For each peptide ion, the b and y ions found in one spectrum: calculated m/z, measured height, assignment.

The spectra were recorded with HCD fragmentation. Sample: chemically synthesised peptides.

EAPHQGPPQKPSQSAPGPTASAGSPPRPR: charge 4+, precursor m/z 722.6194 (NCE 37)
175.119 (31) (y1); 201.087 (29) (b2); 272.172 (65) (y2); 298.140 (12) (b3); 311.693 (49) (y5²⁺); 355.209 (21) (y6²⁺)
359.169 (15) (b7²⁺); 383.720 (15) (y7²⁺); 398.551 (25) (y12³⁺); 407.696 (7) (b8²⁺); 419.238 (16) (y8²⁺); 435.199 (54) (b4)
449.909 (48) (y14³⁺); 462.754 (39) (y9²⁺); 473.588 (7) (y15³⁺); 498.273 (37) (y10²⁺); 525.326 (17) (y4); 548.797 (28) (y11²⁺)
563.257 (65) (b5); 597.323 (122) (y12²⁺); 606.647 (31) (y19³⁺); 620.279 (64) (b6); 622.378 (85) (y5); 625.834 (148) (y13²⁺)
649.345 (62) (y20³⁺); 674.360 (999) (y14²⁺); 709.410 (16) (y6); 709.879 (160) (y15²⁺); 717.331 (24) (b7); 724.382 (38) (y22³⁺)
753.395 (250) (y16²⁺); 756.733 (149) (y23³⁺); 766.432 (69) (y7); 770.879 (16) (b15²⁺); 775.740 (55) (y24³⁺); 814.384 (18) (b8)
817.424 (81) (y17²⁺); 818.426 (63) (y25³⁺); 837.469 (29) (y8); 847.916 (13) (b17²⁺); 860.940 (180) (y18²⁺); 864.113 (32) (y26³⁺)
896.442 (31) (b18²⁺); 896.464 (31) (y27³⁺); 909.466 (760) (y19²⁺); 942.443 (62) (b9); 973.514 (65) (y20²⁺); 995.538 (21) (y10)
1037.543 (26) (y21²⁺); 1070.538 (31) (b10); 1086.069 (60) (y22²⁺); 1096.586 (17) (y11); 1134.596 (12) (y23²⁺); 1163.107 (20) (y24²⁺)
1193.639 (14) (y12); 1227.136 (11) (y25²⁺); 1250.660 (8) (y13); 1347.713 (31) (y14)

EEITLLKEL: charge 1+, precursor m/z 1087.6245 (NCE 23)
389.239 (228) (y3); 473.224 (69) (b4); 502.324 (175) (y4); 586.308 (302) (b5); 615.408 (100) (y5); 699.392 (566) (b6)
716.455 (92) (y6); 827.487 (207) (b7); 829.539 (85) (y7); 956.530 (999) (b8)

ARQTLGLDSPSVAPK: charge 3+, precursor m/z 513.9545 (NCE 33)
147.113 (230) (y1); 228.146 (27) (b2); 244.166 (646) (y2); 251.155 (48) (y5²⁺); 299.682 (359) (y6²⁺); 314.182 (54) (b6²⁺)
315.203 (224) (y3); 343.198 (68) (y7²⁺); 356.204 (60) (b3); 370.724 (34) (b7²⁺); 414.271 (58) (y4); 428.238 (22) (b8²⁺)
457.252 (336) (b4); 457.253 (336) (y9²⁺); 471.754 (37) (b9²⁺); 501.303 (177) (y5); 570.336 (266) (b5); 598.356 (559) (y6)
613.330 (29) (b12²⁺); 627.357 (999) (b6); 648.849 (25) (b13²⁺); 685.388 (310) (y7); 697.375 (29) (b14²⁺); 740.441 (193) (b7)
800.415 (430) (y8); 855.468 (281) (b8); 913.499 (36) (y9); 942.500 (80) (b9); 970.520 (92) (y10)

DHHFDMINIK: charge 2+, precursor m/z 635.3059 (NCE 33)
147.113 (346) (y1); 253.093 (999) (b2); 260.197 (192) (y2); 326.627 (29) (b5²⁺); 374.240 (203) (y3); 390.152 (279) (b3)
392.148 (44) (b6²⁺); 448.690 (53) (b7²⁺); 487.324 (51) (y4); 505.711 (102) (b8²⁺); 509.263 (551) (y8²⁺); 537.220 (94) (b4)
562.253 (19) (b9²⁺); 577.792 (321) (y9²⁺); 618.364 (133) (y5); 652.247 (132) (b5); 733.391 (196) (y6); 783.288 (216) (b6)
880.460 (420) (y7); 896.372 (169) (b7); 1010.415 (206) (b8); 1017.519 (404) (y8); 1123.499 (38) (b9)

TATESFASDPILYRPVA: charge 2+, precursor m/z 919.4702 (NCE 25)
173.092 (72) (b2); 274.140 (86) (b3); 286.176 (178) (y3); 442.277 (339) (y4); 605.341 (244) (y5); 637.283 (83) (b6)
718.425 (266) (y6); 874.946 (188) (b16²⁺); 928.561 (999) (y8); 1043.588 (272) (y9); 1130.620 (609) (y10); 1201.658 (573) (y11)
1348.726 (234) (y12); 1435.758 (229) (y13)

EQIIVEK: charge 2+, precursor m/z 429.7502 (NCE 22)
147.113 (164) (y1); 258.108 (117) (b2); 276.155 (368) (y2); 301.200 (88) (y5²⁺); 365.229 (24) (y6²⁺); 371.193 (25) (b3)
375.224 (999) (y3); 484.277 (8) (b4); 488.308 (914) (y4); 601.392 (717) (y5); 729.451 (9) (y6)

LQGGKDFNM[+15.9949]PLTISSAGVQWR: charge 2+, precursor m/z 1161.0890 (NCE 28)
175.119 (200) (y1); 242.150 (85) (b2); 361.198 (83) (y2); 484.288 (105) (b5); 489.257 (283) (y3); 599.315 (257) (b6)
645.347 (214) (y5); 716.384 (91) (y6); 746.383 (93) (b7); 803.401 (276) (b15²⁺); 803.416 (276) (y7); 860.426 (237) (b8)
890.448 (856) (y8); 983.496 (190) (y17²⁺); 1003.532 (335) (y9); 1007.461 (447) (b9); 1012.007 (88) (y18²⁺); 1040.518 (717) (y19²⁺)
1104.580 (485) (y10); 1217.598 (204) (b11); 1314.716 (999) (y12); 1431.730 (69) (b13)

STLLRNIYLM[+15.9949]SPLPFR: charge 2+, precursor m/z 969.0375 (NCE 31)
175.119 (545) (y1); 302.171 (109) (b3); 419.240 (185) (y3); 571.356 (203) (b5); 629.377 (157) (y5); 716.409 (130) (y6)
798.483 (163) (b7); 961.547 (999) (b8); 976.528 (117) (y8); 1074.631 (193) (b9); 1139.592 (430) (y9); 1366.719 (158) (y11)
1518.835 (203) (b13)

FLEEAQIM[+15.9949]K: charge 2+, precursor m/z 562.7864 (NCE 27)
147.113 (181) (y1); 261.160 (544) (b2); 294.148 (119) (y2); 390.202 (107) (b3); 407.232 (95) (y3); 432.710 (45) (y7²⁺)
489.252 (73) (y8²⁺); 519.245 (62) (b4); 535.291 (104) (y4); 606.328 (170) (y5); 718.341 (40) (b6); 735.371 (296) (y6)
831.425 (25) (b7); 864.413 (999) (y7); 977.497 (118) (y8)

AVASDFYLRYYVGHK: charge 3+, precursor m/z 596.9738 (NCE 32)
147.113 (39) (y1); 171.113 (274) (b2); 242.150 (29) (b3); 284.172 (48) (y2); 329.182 (3) (b4); 341.193 (85) (y3)
440.262 (32) (y4); 461.748 (5) (y7²⁺); 518.290 (10) (y8²⁺); 599.822 (21) (y9²⁺); 603.325 (11) (y5); 673.356 (140) (y10²⁺)
730.870 (70) (y11²⁺); 766.388 (23) (y6); 774.386 (248) (y12²⁺); 809.904 (999) (y13²⁺); 859.438 (24) (y14²⁺); 922.489 (14) (y7)
1035.573 (15) (y8); 1198.637 (14) (y9); 1345.705 (4) (y10)